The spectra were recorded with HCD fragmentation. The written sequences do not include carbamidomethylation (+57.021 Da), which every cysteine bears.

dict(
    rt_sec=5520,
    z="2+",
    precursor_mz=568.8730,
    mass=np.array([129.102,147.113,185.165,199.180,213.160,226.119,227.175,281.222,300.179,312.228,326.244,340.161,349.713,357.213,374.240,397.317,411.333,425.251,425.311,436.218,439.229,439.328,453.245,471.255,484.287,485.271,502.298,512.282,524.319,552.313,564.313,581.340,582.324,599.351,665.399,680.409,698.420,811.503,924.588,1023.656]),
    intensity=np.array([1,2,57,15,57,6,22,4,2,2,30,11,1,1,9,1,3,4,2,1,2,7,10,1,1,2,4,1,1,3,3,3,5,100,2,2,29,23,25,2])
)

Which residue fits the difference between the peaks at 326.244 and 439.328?
The residue matching the gap of 113.084 is leucine or isoleucine (L/I), residue mass 113.084.

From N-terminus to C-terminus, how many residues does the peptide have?
It has 10 residues.

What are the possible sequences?
LVILVPQNLK - very high, 99%

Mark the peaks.
129.102 is y1-H2O | 147.113 is y1 | 185.165 is a2 | 199.180 is internal IL-CO | 213.160 is b2 | 226.119 is internal PQ | 227.175 is internal IL | 300.179 is y5++ | 326.244 is b3 | 340.161 is internal PQN | 349.713 is y6++ | 357.213 is y3-NH3 | 374.240 is y3 | 411.333 is a4 | 425.311 is internal VILV | 439.229 is internal VPQN | 439.328 is b4 | 453.245 is internal PQNL | 484.287 is y4-H2O | 485.271 is y4-NH3 | 502.298 is y4 | 582.324 is y5-NH3 | 599.351 is y5 | 698.420 is y6 | 811.503 is y7 | 924.588 is y8 | 1023.656 is y9

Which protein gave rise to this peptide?
Plasma protease C1 inhibitor (SERPING1, P05155), residues 355 to 364.

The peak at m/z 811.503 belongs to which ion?
Ion: y7. m/z: 811.503. Corresponds to the last 7 residues (LVPQNLK), charge 1+.

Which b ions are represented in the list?
b2, b3 and b4.

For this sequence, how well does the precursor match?
The theoretical m/z is 568.8737, which gives an error of -1.3 ppm.